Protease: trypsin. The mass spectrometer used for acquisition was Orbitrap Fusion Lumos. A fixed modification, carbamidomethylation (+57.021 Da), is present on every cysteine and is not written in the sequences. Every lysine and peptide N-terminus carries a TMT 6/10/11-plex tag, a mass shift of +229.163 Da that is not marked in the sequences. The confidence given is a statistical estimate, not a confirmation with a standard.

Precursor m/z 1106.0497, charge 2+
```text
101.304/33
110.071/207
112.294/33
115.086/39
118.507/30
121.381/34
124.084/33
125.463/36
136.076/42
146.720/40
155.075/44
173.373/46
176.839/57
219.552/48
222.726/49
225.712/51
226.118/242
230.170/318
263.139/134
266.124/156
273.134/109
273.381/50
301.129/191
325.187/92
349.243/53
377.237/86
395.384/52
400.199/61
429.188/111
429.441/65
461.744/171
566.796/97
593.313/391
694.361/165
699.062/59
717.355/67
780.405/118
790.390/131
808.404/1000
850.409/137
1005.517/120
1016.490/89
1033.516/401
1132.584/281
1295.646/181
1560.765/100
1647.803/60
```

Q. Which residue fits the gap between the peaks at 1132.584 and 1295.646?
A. Here the gap is 163.062, a match for tyrosine (Y) with its residue mass of 163.063.

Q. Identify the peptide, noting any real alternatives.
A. FTDTNPQVYHQSSLTPF
Estimated probability: 0.99
Competing matches: none in contention

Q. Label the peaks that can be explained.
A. immonium H 110.071, immonium Y 136.076, int. PQ 226.118, tag ion 230.170, y2 263.139, int. HQ 266.124, int. YH-CO 273.134, int. YH 301.129, int. PQV 325.187, a1 349.243, b1 377.237, int. VYH 400.199, int. YHQ 429.188, b3 593.313, b4 694.361, a5 780.405, b5-H2O 790.390, b5 808.404, a7 1005.517, b7-NH3 1016.490, b7 1033.516, b8 1132.584, b9 1295.646, b11 1560.765, b12 1647.803

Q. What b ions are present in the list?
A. b1, b3, b4, b5, b7, b8, b9, b11 and b12.

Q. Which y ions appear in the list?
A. y2.

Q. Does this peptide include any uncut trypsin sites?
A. Count: 0.

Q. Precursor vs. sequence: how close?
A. A theoretical m/z of 1106.0496 puts the error at +0.1 ppm.